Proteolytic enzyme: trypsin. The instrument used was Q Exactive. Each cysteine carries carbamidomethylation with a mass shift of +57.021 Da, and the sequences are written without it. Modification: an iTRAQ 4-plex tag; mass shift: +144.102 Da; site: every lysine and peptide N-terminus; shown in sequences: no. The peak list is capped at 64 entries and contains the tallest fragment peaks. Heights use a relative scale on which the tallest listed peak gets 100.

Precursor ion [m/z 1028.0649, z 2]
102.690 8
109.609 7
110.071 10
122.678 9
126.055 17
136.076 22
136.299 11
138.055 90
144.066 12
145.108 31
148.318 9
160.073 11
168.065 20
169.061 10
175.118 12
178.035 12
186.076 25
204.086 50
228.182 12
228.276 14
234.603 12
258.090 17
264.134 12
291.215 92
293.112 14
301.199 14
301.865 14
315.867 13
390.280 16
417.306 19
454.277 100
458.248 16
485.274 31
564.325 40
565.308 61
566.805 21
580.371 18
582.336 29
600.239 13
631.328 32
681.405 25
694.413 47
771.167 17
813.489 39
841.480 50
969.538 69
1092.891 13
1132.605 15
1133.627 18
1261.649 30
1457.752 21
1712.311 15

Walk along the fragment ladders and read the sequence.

Precursor: m/z 1028.0649; charge: 2+; neutral mass: 2054.115 Da.

y fragments, read from the C-terminus, starting with one water and one proton (19.018):
y1 291.215: +272.197 = K(+144.10)
y2 454.277: +163.062 = Y
y3 582.336: +128.059 = Q
y4 681.405: +99.069 = V
Taking the last y ion from MH+ leaves 1373.72 = a stretch of undetermined residues

b ladder, read from the N-terminal end, beginning with a proton (1.007):
b1 417.306: +416.299 = K(+144.10) with the terminal +144.10
b2 580.371: +163.065 = Y
b3 694.413: +114.042 = N
b4 841.480: +147.067 = F
b5 969.538: +128.058 = Q
b6 1132.605: +163.067 = Y
b7 1261.649: +129.044 = E

Across the two ladders, b 1261.649 to the complement of y 681.405: 113.08 = L/I

The assignment is KYNFQYELVQYK, and calculation gives its mass as 2054.120 Da. The masses do not tell L from I, so that choice is not read from the ladders.

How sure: 0.99
Labelled peaks: y1 = 291.215 | y2 = 454.277 | y3 = 582.336 | y4 = 681.405 | b1 = 417.306 | b2 = 580.371 | b3 = 694.413 | b4 = 841.480 | b5 = 969.538 | b6 = 1132.605 | b6²⁺ = 566.805 | b7 = 1261.649 | b7²⁺ = 631.328 | y3-H2O = 564.325 | y3-NH3 = 565.308 | y10-H2O = 1457.752 | a4 = 813.489 | internal-YE = 293.112 | imm Y = 136.076 | intact tag = 145.108